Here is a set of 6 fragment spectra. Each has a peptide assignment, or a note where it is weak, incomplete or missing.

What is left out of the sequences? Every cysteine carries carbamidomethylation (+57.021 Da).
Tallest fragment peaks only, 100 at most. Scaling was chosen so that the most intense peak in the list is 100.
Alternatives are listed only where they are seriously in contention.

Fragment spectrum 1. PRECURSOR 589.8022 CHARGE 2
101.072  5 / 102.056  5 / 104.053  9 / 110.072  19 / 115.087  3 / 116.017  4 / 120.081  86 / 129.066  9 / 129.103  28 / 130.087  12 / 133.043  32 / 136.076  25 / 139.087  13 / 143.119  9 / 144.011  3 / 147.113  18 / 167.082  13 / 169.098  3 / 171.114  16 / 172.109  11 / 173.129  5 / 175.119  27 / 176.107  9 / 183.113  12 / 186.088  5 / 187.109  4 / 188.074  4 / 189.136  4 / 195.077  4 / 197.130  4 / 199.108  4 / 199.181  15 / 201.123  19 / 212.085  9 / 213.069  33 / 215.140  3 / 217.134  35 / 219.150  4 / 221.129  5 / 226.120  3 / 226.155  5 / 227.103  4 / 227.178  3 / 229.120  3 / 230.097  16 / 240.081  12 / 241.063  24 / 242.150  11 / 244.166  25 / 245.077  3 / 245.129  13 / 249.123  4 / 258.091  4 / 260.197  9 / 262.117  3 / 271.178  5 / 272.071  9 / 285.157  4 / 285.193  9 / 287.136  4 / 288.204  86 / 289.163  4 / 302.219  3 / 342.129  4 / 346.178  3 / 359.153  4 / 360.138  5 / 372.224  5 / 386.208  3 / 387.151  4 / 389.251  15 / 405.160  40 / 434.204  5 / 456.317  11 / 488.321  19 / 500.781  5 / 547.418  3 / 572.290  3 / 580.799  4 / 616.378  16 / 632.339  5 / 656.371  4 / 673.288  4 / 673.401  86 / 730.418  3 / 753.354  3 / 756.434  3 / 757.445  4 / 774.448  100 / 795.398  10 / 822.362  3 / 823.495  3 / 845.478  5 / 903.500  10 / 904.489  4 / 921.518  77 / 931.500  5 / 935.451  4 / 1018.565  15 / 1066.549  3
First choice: CPFTGQVSIR(me)
Probability: 0.90
Fragment ions: Q immonium (101.072), F immonium (120.081), a1 (133.043), int. VS-H2O (169.098), y1-NH3 (172.109), int. SI-CO (173.129), int. SI-H2O (183.113), int. GQ (186.088), int. VS (187.109), y1 (189.136), int. SI (201.123), int. PF-CO (217.134), int. FT-CO (221.129), a2 (230.097), b2-H2O (240.081), int. PF (245.129), int. FT (249.123), b2 (258.091), int. GQV (285.157), y2-NH3 (285.193), int. TGQ (287.136), y2 (302.219), int. PFT (346.178), y3-NH3 (372.224), b3-H2O (387.151), y3 (389.251), b3 (405.160), int. FTGQ (434.204), y4 (488.321), y9-H2O++ (500.781), parent-H2O++ (580.799), y5 (616.378), y6-NH3 (656.371), y6 (673.401), y7-H2O (756.434), y7 (774.448), y8-H2O (903.500), y8-NH3 (904.489), y8 (921.518), y9 (1018.565)

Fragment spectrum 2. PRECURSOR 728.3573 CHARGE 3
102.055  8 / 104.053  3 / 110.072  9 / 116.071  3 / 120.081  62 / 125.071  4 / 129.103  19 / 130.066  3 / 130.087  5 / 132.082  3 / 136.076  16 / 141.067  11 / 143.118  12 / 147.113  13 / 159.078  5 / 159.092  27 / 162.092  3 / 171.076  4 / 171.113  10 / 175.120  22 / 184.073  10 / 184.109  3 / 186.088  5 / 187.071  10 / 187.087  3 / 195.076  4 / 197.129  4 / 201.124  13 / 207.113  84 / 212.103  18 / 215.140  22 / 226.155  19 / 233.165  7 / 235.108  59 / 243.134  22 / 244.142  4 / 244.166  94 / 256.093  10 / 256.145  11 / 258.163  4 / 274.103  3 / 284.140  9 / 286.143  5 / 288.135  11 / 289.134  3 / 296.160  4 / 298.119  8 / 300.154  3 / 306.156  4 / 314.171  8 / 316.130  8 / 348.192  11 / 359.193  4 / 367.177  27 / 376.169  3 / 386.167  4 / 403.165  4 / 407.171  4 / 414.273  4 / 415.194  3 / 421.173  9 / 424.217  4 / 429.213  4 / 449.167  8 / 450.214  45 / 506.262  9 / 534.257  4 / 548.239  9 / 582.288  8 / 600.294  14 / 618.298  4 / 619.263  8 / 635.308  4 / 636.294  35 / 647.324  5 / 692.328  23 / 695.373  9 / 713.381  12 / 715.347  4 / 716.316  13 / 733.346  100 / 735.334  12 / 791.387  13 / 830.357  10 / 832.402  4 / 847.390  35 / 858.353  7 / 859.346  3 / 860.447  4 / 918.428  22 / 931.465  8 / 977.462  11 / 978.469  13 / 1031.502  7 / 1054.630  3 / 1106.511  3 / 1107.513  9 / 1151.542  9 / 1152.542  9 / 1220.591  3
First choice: IGTSGTTLFGTDLANPWGSMR as its M+1 isotope
Probability: 0.99
Fragment ions: M immonium (104.053), F immonium (120.081), int. GT-H2O (141.067), a2 (143.118), int. GT (159.078), W immonium (159.092), b2 (171.113), y1 (175.120), int. NP-CO (184.109), int. AN (186.088), int. TL-H2O (197.129), int. NP (212.103), int. TL (215.140), a3 (244.166), int. GTD-H2O (256.093), int. PW-CO (256.145), int. GTD (274.103), int. PW (284.140), y2-NH3 (289.134), int. DLA (300.154), y2 (306.156), b4 (359.193), y6++ (367.177), y3-NH3 (376.169), y7-H2O++ (415.194), int. FGTD (421.173), y4 (450.214), b7-H2O (600.294), y5-NH3 (619.263), y5 (636.294), b8-H2O (713.381), y6-NH3 (716.316), y6 (733.346), y7-NH3 (830.357), y7 (847.390), b9-H2O (860.447), y8 (918.428), y9 (1031.502)

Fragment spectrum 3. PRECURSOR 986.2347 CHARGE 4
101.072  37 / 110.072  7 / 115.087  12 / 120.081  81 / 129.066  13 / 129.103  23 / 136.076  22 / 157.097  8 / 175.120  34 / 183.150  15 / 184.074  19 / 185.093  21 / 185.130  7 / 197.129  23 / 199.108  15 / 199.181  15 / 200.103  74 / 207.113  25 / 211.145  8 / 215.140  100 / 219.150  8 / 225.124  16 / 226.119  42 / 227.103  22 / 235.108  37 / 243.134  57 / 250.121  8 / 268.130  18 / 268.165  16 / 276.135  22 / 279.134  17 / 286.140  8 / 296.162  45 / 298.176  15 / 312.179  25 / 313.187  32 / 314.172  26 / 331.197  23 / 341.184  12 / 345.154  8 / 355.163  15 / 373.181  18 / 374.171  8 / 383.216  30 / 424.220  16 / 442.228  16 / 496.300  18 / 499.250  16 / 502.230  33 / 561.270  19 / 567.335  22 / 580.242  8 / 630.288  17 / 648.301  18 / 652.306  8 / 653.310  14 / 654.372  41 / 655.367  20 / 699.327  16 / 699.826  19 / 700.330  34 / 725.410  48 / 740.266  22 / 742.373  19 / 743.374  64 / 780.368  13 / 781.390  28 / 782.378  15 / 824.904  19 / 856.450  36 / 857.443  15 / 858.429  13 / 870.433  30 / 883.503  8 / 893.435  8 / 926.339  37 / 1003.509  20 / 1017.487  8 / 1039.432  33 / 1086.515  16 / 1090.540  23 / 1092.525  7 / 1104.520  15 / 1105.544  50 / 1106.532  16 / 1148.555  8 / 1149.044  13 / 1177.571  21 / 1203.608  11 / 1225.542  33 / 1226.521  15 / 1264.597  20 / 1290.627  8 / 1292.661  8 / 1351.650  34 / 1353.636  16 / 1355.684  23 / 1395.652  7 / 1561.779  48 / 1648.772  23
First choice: EIAQPTGDKTAAQFSVSPSTFQSPISSSSFMASALAHR as its M+2 isotope
Probability: 0.65
Could also be: EIAQPTGDKTAAQFSVSPSTFQ(deam)SPISSSSFMASALAHR as its M+1 isotope 0.25; EIAQPTGDKTAAQ(deam)FSVSPSTFQSPISSSSFMASALAHR as its M+1 isotope 0.05
Either deamidation, or the instrument picked a heavier isotope.
Fragment ions (first sequence): Q immonium (101.072), H immonium (110.072), F immonium (120.081), y1 (175.120), a2 (215.140), b2-H2O (225.124), b2 (243.134), int. PST-H2O (268.130), int. PST (286.140), b3-H2O (296.162), int. SPI (298.176), y2 (312.179), int. IAQ (313.187), b3 (314.172), y3 (383.216), b4-H2O (424.220), b4 (442.228), y4 (496.300), int. PTGDK (499.250), int. PSTFQ (561.270), y5 (567.335), int. PSTFQS (648.301), y6 (654.372), y7 (725.410), y15++ (781.390), y16++ (824.904), y8 (856.450), y9 (1003.509), y10 (1090.540), y22++ (1148.555), y11 (1177.571), y12 (1264.597), y13 (1351.650), y15 (1561.779)

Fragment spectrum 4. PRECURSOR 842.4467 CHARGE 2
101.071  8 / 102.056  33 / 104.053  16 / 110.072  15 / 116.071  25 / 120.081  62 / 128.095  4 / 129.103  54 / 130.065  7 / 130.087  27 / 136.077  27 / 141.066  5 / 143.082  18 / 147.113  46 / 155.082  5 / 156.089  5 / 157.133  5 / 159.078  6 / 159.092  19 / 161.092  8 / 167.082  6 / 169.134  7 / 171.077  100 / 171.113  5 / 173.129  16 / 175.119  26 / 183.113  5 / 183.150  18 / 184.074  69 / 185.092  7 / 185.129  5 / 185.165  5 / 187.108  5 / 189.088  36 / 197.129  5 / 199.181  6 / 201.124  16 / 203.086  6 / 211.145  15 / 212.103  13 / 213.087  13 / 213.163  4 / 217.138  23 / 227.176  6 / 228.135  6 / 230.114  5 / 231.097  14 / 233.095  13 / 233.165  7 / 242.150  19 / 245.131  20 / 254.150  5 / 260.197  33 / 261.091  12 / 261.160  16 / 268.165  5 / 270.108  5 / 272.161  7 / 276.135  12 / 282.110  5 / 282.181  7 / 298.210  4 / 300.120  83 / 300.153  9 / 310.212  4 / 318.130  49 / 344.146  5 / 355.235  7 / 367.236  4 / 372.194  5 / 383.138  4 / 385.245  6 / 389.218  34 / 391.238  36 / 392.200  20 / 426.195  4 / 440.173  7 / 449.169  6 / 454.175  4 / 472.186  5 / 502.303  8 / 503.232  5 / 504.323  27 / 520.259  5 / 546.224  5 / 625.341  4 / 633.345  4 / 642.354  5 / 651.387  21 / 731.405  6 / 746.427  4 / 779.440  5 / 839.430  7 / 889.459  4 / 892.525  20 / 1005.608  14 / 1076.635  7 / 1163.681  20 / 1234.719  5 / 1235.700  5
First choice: STEMASALLQFLMIK as its M+1 isotope
Probability: 0.99
Fragment ions: Q immonium (101.071), E immonium (102.056), M immonium (104.053), F immonium (120.081), y1-H2O (129.103), y1-NH3 (130.087), y1 (147.113), int. AL-CO (157.133), a2 (161.092), b2-H2O (171.077), int. AL (185.129), b2 (189.088), int. LL-CO (199.181), int. MA (203.086), int. ASA-H2O (212.103), int. TE-H2O (213.087), int. LM-CO (217.138), int. LL (227.176), int. ASA (230.114), int. TE (231.097), int. EM-CO (233.095), int. FL-CO (233.165), int. LQ (242.150), int. LM (245.131), int. SAL-H2O (254.150), y2 (260.197), int. EM (261.091), int. FL (261.160), int. SAL (272.161), int. QF (276.135), int. ALL (298.210), b3-H2O (300.120), b3 (318.130), int. LLQ (355.235), int. SALL (385.245), int. LQF (389.218), y3 (391.238), int. FLM (392.200), b4 (449.169), int. LLQF (502.303), y4 (504.323), int. QFLM (520.259), y5 (651.387), y6 (779.440), y7 (892.525), y8 (1005.608), y9 (1076.635), y10 (1163.681), y11 (1234.719)

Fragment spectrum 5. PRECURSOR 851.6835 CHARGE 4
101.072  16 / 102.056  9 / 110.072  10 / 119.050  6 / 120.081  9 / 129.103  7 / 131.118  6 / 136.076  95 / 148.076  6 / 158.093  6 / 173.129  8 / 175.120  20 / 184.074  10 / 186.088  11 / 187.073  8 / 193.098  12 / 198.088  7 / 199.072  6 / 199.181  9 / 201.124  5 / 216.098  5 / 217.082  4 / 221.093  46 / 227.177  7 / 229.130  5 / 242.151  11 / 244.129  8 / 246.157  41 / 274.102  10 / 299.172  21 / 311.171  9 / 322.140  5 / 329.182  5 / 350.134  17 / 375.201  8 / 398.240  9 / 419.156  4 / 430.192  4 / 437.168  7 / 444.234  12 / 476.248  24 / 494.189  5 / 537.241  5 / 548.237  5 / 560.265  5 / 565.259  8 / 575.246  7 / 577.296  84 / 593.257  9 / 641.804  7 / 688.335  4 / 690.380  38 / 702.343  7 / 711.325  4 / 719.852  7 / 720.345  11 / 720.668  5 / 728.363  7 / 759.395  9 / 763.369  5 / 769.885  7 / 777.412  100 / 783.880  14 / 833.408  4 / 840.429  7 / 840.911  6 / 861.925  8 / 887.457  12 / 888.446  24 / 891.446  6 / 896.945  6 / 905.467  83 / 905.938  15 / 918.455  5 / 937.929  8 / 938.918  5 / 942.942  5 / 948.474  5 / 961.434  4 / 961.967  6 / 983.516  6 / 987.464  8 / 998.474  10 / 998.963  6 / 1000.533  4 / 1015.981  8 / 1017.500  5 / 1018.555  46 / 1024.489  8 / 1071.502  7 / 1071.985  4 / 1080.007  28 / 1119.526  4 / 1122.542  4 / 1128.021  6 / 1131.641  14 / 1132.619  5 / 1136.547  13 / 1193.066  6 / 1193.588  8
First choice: YGESGVYGFLNHLNAHDVGQLLLQSITTEAR as its M+1 isotope
Probability: 0.99
Fragment ions: Q immonium (101.072), E immonium (102.056), H immonium (110.072), F immonium (120.081), Y immonium (136.076), y1-NH3 (158.093), int. SI-CO (173.129), y1 (175.120), int. NA (186.088), int. GE (187.073), a2 (193.098), int. QS-H2O (198.088), int. ES-H2O (199.072), int. LL-CO (199.181), int. SI (201.124), int. QS (216.098), int. ES (217.082), b2 (221.093), int. LL (227.177), y2-NH3 (229.130), int. QL (242.151), int. SGV (244.129), y2 (246.157), int. GES (274.102), int. LNA (299.172), int. LQS-H2O (311.171), a3 (322.140), int. LQS (329.182), b3 (350.134), y3 (375.201), int. VGQL (398.240), b4-H2O (419.156), b4 (437.168), y8-H2O++ (444.234), y4 (476.248), b5 (494.189), y5-NH3 (560.265), b6-H2O (575.246), y5 (577.296), b6 (593.257), y6 (690.380), b20+++ (720.345), y7-H2O (759.395), y7 (777.412), y8-H2O (887.457), y8-NH3 (888.446), y8 (905.467), b17++ (937.929), y18++ (983.516), b18++ (987.464), b19++ (1015.981), y9 (1018.555), b20++ (1080.007), y10 (1131.641), b21++ (1136.547)

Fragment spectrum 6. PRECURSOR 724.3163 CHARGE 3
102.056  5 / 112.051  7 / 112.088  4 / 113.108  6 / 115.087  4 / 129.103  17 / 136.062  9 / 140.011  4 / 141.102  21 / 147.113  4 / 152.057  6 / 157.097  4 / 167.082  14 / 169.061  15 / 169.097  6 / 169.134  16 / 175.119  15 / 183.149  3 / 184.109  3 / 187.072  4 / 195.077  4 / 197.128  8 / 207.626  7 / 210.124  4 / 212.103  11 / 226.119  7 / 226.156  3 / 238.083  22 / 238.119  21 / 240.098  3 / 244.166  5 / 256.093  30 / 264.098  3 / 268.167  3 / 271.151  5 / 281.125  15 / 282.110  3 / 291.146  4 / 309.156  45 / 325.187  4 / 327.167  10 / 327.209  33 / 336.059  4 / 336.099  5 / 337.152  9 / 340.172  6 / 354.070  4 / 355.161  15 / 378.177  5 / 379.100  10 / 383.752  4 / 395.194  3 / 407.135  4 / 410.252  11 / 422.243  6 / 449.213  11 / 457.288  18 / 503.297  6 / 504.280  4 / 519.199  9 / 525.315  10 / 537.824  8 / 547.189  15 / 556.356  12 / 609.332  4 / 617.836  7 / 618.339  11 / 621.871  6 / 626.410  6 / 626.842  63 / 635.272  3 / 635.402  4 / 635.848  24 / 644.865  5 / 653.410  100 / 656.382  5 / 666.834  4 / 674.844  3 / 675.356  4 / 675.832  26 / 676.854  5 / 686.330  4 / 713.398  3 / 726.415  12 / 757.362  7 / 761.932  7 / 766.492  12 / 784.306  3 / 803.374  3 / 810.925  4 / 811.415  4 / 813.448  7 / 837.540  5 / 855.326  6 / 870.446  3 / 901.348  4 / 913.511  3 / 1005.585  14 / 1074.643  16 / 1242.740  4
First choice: EGS(ph)VPNS(ph)PAPS(ph)AALPVGRPK
Probability: 0.98
Fragment ions: a1 (102.056), R-NH3 immonium (112.088), y1-H2O (129.103), y1 (147.113), b2-H2O (169.061), b2 (187.072), y2-H2O (226.156), y2 (244.166), b3-H3PO4 (256.093), y6++ (327.209), b3-H2O (336.059), b3 (354.070), b4-H3PO4 (355.161), int. PNS(ph) (379.100), y7++ (383.752), int. APS(ph)A (407.135), int. PVGR (410.252), y4 (457.288), y11-H3PO4++ (537.824), int. PNS(ph)PA (547.189), y5 (556.356), y13-H3PO4++ (621.871), y6 (653.410), y7 (766.492), y16-H3PO4++ (810.925), y8 (837.540), b9-H3PO4 (901.348), y11-H3PO4 (1074.643), y13-H3PO4 (1242.740)

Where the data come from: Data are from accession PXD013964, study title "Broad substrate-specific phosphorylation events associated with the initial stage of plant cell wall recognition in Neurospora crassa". Species: Neurospora crassa. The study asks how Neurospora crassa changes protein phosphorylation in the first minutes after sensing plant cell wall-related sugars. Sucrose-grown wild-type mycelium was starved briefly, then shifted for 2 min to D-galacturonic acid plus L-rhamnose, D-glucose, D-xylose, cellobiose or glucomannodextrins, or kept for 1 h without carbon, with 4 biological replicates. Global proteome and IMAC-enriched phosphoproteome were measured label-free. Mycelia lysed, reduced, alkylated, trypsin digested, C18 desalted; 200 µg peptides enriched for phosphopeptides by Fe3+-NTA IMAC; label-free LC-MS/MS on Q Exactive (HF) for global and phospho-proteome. Proteins were cut into peptides with trypsin.